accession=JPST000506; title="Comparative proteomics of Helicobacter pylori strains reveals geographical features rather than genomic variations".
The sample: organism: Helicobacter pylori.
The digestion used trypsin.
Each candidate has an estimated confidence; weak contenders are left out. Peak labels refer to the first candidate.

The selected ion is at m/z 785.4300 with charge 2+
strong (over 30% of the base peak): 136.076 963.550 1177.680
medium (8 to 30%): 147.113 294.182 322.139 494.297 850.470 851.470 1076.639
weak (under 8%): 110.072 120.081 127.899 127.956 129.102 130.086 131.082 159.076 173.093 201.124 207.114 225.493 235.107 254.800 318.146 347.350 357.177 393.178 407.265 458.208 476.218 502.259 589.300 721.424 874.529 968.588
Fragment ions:
y1+ +K 147.113
y2+ +F 294.182
y3+ +L 407.265
y4+ +S 494.297
y6+ +NI 721.424
y7+ +E 850.470
y8+ +L 963.550
y9+ +L 1076.639
y10+ +T 1177.680
b2+ +SA 159.076
b3+ +Y 322.139
b4+ +A 393.178
y1-H2O+ 129.102
y1-NH3+ 130.086
b5-H2O+ 476.218
b6-H2O+ 589.300
a2+ 131.082
internal AT 173.093
internal IS 201.124
internal AY-CO 207.114
internal AY 235.107
internal LEN 357.177
Imm-F 120.081
Imm-Y 136.076
Sequence: SAYATLLENISLFK 99%
Formula: C73H116N16O22; Theoretical neutral mass: 1568.8450 Da; Precursor mass error: +0.3 ppm; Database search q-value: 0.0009; Precursor neutral mass: 1568.845 Da; Residues the ladder does not order: S1-A2, N9-I10